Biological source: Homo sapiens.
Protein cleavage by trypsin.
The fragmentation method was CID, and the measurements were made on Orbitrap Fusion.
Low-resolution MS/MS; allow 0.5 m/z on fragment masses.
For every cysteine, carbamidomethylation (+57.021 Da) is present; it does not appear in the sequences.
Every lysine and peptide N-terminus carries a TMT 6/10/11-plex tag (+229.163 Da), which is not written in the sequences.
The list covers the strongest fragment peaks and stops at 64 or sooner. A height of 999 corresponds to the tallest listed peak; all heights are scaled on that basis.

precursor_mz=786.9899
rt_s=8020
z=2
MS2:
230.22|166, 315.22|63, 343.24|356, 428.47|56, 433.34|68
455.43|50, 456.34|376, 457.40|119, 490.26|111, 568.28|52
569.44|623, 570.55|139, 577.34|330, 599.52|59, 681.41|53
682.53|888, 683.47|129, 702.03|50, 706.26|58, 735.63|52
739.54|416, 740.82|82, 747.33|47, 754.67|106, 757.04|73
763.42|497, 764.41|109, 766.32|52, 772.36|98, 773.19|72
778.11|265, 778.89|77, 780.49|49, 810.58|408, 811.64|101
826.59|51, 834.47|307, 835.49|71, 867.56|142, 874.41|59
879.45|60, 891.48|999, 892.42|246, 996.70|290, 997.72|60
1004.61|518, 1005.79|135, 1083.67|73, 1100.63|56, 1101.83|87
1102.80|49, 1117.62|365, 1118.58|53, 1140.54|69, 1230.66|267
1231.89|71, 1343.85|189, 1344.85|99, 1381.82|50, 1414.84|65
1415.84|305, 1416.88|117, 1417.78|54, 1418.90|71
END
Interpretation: no peptide assigned